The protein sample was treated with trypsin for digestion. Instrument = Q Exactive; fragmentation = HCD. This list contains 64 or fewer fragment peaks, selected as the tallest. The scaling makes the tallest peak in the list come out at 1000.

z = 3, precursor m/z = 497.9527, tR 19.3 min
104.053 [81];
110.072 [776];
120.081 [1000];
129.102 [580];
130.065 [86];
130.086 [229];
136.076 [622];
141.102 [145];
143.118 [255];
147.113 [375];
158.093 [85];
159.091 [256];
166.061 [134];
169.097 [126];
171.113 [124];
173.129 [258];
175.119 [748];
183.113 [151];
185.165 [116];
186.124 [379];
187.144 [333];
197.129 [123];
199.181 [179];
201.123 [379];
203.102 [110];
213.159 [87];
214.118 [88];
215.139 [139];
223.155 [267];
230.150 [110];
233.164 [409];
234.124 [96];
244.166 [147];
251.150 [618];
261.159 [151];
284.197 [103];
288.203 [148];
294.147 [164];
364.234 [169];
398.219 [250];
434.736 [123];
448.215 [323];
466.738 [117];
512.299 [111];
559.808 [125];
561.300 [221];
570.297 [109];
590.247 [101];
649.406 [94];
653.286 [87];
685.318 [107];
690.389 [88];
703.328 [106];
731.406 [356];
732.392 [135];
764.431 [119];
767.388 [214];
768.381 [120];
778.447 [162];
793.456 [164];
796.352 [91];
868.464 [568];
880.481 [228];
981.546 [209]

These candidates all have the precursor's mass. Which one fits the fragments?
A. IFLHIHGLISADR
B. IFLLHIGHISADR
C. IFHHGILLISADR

Best fit: A
Count the b and y ions that match: 9 for A, 7 for B and 5 for C.

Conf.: 0.99
Annotation: F immonium at 120.081; H immonium at 110.072; y1 at 175.119; y8 at 868.464; a2 at 233.164; y7 at 731.406; y4 at 448.215; internal FLH at 398.219; y5 at 561.300; y9 at 981.546; internal LHI at 364.234; b2 at 261.159; y10^2+ at 559.808; y8^2+ at 434.736; internal GLI at 284.197; y1-NH3 at 158.093